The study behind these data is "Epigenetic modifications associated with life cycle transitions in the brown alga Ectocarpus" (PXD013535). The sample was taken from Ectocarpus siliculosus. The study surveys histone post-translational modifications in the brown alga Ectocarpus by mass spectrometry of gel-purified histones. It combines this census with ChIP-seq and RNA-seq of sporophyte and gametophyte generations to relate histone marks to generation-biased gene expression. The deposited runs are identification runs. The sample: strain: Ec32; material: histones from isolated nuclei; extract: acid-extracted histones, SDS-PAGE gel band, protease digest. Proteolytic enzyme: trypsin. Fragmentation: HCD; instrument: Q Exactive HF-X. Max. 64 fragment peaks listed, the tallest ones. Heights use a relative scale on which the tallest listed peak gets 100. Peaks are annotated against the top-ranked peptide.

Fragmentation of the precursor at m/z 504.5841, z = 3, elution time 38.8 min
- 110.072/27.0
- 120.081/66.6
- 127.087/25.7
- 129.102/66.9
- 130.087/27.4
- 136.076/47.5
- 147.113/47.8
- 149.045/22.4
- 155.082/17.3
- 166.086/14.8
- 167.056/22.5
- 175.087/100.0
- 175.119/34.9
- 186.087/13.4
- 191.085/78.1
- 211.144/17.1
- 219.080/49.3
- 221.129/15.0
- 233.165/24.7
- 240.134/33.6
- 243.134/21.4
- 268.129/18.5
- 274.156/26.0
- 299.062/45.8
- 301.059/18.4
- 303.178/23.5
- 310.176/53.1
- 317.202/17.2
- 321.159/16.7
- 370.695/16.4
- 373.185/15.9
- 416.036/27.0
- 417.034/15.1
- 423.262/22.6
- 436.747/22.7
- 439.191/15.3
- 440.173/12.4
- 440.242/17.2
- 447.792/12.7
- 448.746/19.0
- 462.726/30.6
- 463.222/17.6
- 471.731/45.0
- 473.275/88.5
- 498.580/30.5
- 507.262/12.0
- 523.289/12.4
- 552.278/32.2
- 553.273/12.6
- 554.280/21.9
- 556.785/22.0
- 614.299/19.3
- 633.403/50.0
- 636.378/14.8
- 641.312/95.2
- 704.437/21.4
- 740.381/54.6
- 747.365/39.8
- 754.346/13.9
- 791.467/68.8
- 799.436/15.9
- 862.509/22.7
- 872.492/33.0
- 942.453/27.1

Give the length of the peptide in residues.
Residue count: 14.

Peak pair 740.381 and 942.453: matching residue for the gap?
Delta = 202.072; match: tryptophan (W) with oxidation (residue mass 202.074).

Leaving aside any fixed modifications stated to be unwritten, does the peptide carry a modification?
Yep: oxidation on W7.

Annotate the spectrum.
110.07 is imm(H); 175.12 is y(1); 186.09 is b(2); 268.13 is b(3)-NH3; 303.18 is y(3); 321.16 is y(6)^2; 370.70 is y(7)^2; 373.19 is int. GIW[+15.9949]; 439.19 is b(5)-H2O; 440.17 is b(5)-NH3; 462.73 is y(8)-H2O^2; 463.22 is y(8)-NH3^2; 471.73 is y(8)^2; 498.58 is prec-H2O^3; 552.28 is b(6)-H2O; 554.28 is y(5); 556.79 is y(10)^2; 614.30 is y(11)^2; 641.31 is y(6); 740.38 is y(7); 754.35 is b(7)-H2O; 942.45 is y(8)

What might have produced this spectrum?
#1 QGVDGIW[+15.9949]VSNHGAR (0.90)

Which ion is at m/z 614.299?
m/z 614.299 is identified as y(11)^2, representing the last 11 residues (DGIWVSNHGAR), charge 2+.